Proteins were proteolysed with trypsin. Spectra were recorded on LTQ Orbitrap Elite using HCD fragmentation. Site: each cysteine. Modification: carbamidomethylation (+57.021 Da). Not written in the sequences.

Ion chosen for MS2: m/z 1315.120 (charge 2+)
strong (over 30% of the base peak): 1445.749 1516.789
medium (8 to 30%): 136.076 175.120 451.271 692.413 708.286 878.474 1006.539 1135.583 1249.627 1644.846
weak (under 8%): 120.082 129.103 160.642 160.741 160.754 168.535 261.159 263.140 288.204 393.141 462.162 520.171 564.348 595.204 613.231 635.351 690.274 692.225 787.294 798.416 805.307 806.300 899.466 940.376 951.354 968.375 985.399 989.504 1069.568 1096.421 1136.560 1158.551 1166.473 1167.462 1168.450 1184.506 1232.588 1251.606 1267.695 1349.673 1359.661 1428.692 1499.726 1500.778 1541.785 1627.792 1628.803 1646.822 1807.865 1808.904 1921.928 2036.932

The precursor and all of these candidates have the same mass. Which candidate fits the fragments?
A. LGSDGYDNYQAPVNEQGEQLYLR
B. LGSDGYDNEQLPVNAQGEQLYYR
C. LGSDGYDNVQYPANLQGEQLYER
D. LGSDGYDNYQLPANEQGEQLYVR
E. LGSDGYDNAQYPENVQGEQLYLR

A.

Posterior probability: 0.99
Fragment assignments: 136.076 (immonium Y) | 175.120 (y1) | 288.204 (y2) | 393.141 (int. YDN) | 451.271 (y3) | 564.348 (y4) | 690.274 (b7-H2O) | 692.413 (y5) | 708.286 (b7) | 805.307 (b8-NH3) | 878.474 (y7) | 968.375 (b9-NH3) | 985.399 (b9) | 989.504 (y8-NH3) | 1006.539 (y8) | 1096.421 (b10-NH3) | 1135.583 (y9) | 1166.473 (b11-H2O) | 1167.462 (b11-NH3) | 1184.506 (b11) | 1232.588 (y10-NH3) | 1249.627 (y10) | 1445.749 (y12) | 1516.789 (y13) | 1644.846 (y14) | 1921.928 (y16)